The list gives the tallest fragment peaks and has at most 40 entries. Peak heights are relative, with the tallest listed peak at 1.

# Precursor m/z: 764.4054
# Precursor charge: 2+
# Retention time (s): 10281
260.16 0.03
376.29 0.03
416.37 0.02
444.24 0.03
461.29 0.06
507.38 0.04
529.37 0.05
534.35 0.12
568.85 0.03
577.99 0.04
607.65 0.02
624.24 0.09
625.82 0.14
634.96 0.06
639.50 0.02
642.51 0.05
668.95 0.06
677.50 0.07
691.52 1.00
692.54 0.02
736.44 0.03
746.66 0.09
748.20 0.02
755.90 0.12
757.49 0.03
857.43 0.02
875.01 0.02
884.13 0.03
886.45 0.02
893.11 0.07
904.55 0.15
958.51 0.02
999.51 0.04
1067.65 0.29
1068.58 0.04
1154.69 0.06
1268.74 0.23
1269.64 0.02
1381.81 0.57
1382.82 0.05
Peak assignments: 260.16 (y2 +IQ) | 461.29 (y4 +SN) | 624.24 (y5 +Y) | 886.45 (y7 +DF) | 999.51 (y8 +L) | 416.37 (b1 +(tmt)-W) | 529.37 (b2 +I) | 642.51 (b3 +L) | 757.49 (b4 +D) | 904.55 (b5 +F) | 1067.65 (b6 +Y) | 1154.69 (b7 +S) | 1268.74 (b8 +N) | 1381.81 (b9 +I) | 444.24 (y4-NH3) | 1068.58 (b6 isotope) | 1269.64 (b8 isotope) | 1382.82 (b9 isotope)
Proposed peptide: (tmt)-WILDFYSNIQ
Chance of being right: 99%
Modifications: a TMT 6/10/11-plex tag on the N-terminus; Formula: C71[13C]4H107N14[15N]O19; Error: -0.6 ppm; Intensity explained: 47%; Protein match: Lysosomal Pro-X carboxypeptidase (Prcp, Q7TMR0); Residues: 482-491; Order not fixed by the main ion series: none

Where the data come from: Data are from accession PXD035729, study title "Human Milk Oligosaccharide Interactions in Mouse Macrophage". The sample originates from Mus musculus. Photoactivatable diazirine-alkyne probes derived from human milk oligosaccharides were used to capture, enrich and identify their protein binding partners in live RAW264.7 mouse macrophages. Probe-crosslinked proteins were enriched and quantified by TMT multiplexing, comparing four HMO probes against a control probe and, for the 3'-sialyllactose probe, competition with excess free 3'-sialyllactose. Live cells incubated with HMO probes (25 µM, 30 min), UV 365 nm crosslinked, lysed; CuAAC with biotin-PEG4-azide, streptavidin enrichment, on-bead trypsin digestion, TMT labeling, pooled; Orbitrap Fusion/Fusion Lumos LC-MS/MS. Proteins were proteolysed with trypsin. Acquired with CID fragmentation. Expect fragment mass errors of up to 0.5 m/z.